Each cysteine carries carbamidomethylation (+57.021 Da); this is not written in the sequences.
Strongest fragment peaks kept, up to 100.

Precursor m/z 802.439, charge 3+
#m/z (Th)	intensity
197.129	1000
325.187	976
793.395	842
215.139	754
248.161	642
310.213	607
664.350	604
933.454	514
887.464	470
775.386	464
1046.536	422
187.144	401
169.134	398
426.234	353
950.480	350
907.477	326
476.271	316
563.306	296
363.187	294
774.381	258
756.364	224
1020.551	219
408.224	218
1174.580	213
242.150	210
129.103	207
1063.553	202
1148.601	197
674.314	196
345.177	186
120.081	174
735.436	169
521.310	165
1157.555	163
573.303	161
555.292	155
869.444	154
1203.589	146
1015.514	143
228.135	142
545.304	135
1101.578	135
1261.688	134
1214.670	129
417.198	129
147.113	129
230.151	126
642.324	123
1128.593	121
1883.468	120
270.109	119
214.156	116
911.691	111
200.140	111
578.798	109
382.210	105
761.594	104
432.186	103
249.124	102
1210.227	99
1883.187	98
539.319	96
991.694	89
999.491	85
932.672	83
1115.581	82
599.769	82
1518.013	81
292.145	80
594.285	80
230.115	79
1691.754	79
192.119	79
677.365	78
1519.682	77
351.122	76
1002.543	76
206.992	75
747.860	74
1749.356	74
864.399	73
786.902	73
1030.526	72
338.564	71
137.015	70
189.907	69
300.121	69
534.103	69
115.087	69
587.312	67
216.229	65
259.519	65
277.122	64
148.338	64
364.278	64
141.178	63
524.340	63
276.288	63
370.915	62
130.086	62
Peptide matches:
- ITIPVQTFSNLQIR[Deamidated]ETSLDTK (high)
PTMs: citrullination on R14; Calculated monoisotopic mass: 2404.2850 Da; Intensity explained: 60%; Cleavages seen: 12 of 20; From protein: Glial fibrillary acidic protein (GFAP, P14136); Observed mass: 2404.295 Da; Order not fixed by the main ion series: I1-T2, I3-V5, Q6-L11
Peaks accounted for: 197.13: b2-18 | 325.19: internal PVQ | 793.40: y7 | 215.14: b2 | 248.16: y2 | 310.21: b3-18 | 664.35: y6 | 933.45: y8-17 | 775.39: y7-18 | 1046.54: y9-17 | 187.14: a2 | 426.23: internal PVQT | 950.48: y8 | 476.27: y4 | 563.31: y5 | 363.19: y3 | 242.15: internal LQ | 129.10: y1-18 | 1063.55: y9 | 345.18: y3-18 | 120.08: F immonium | 735.44: b7-18 | 573.30: internal PVQTF | 228.14: internal VQ | 1214.67: b11 | 417.20: internal TSLD | 147.11: y1 | 230.15: y2-18 | 214.16: internal LQ-28 | 200.14: internal VQ-28 | 249.12: internal TF | 230.12: internal QT | 1030.53: y18-18^2 | 587.31: y10-18^2 | 524.34: b5 | 130.09: y1-17

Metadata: The sample was obtained from Homo sapiens. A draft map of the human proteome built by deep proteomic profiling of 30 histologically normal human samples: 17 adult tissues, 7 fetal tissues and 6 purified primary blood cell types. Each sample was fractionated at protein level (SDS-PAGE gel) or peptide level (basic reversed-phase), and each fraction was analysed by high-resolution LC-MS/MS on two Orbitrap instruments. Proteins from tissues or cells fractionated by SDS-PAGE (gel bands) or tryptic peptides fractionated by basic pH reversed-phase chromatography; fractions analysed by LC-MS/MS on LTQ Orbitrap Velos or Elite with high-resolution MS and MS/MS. The sample: clinical group: histologically normal; time: adult; material: spinal cord; extract: basic reversed-phase peptide fractionation; method: basic reversed-phase fractionation, LTQ Orbitrap Elite; fraction: 01. Proteolysis: trypsin. Dissociation method: HCD.